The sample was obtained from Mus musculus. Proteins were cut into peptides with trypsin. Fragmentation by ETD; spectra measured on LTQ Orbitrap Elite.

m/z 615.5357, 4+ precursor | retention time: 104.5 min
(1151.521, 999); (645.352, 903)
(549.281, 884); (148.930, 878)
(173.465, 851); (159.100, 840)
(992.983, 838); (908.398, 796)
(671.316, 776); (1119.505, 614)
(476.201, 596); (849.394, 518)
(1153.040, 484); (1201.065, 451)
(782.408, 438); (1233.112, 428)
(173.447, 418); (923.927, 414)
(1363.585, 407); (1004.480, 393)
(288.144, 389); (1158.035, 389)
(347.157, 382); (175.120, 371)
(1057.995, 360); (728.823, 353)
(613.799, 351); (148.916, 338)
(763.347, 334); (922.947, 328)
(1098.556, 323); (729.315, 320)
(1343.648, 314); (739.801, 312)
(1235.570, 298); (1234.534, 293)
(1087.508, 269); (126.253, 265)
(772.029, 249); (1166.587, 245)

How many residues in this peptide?
Residue count: 20.

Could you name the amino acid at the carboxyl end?
Residue: arginine (R).

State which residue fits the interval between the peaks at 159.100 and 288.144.
Delta = 129.044; match: glutamate (E) (residue mass 129.043).

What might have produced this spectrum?
EEAERMLQDDEDTVHLPFER
Probability: 0.99

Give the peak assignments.
- y1+, 175.120
- z1+, 159.100
- z2+, 288.144
- z5+, 645.352
- z6+, 782.408
- z9++, 549.281
- z10++, 613.799
- z11++, 671.316
- z12++, 728.823
- z14++, 849.394
- z16++, 992.983
- z19+++, 772.029
- c3+, 347.157
- c4+, 476.201
- c6+, 763.347
- c8+, 1004.480
- c9+, 1119.505
- c10+, 1234.534
- c11+, 1363.585
- c12++, 739.801
- c15++, 908.398
- c19++, 1151.521
- z9+H+, 1098.556

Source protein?
Sodium bicarbonate cotransporter 3 (Slc4a7, Q8BTY2), residues 939 to 958.

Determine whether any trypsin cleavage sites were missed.
1 missed, following R5.

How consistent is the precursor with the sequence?
Since the calculated m/z is 615.5340, the error works out to +2.7 ppm.